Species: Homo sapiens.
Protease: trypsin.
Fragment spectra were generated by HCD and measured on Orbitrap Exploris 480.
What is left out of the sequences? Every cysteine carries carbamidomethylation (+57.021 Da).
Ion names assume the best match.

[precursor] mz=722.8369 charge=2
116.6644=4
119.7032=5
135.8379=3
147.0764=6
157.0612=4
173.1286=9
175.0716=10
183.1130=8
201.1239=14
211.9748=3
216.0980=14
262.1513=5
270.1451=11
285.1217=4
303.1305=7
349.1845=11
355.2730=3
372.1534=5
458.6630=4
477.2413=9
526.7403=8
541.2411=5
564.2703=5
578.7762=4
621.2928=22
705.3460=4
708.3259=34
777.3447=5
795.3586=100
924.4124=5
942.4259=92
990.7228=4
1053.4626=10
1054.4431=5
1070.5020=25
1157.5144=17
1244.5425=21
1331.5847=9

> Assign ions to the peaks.
y8 795.3586 | y9 942.4259 | y7 708.3259 | y10 1070.5020 | y6 621.2928 | y12 1244.5425 | y11 1157.5144 | SQ internal 216.0980 | b2 201.1239 | y3 349.1845 | b3-H2O 270.1451 | SS internal 175.0716 | y10-NH3 1053.4626 | y4 477.2413 | y13 1331.5847 | a2 173.1286 | y10-H2O²⁺ 526.7403 | b2-H2O 183.1130 | SSQ internal 303.1305 | SS-CO internal 147.0764 | y8-H2O 777.3447 | y9-H2O 924.4124 | y5 564.2703 | y2 262.1513 | SSQ-H2O internal 285.1217 | SS-H2O internal 157.0612

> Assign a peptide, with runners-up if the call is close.
  LSSSQFSSGSQSSR	0.99

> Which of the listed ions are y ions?
y2, y3, y4, y5, y6, y7, y8, y9, y10, y11, y12 and y13.

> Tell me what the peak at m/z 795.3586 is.
The peak at m/z 795.3586 belongs to y8, i.e. the last 8 residues (SSGSQSSR), charge 1+.

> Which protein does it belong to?
Keratin, type I cytoskeletal 14 (KRT14, P02533), residues 426 to 439.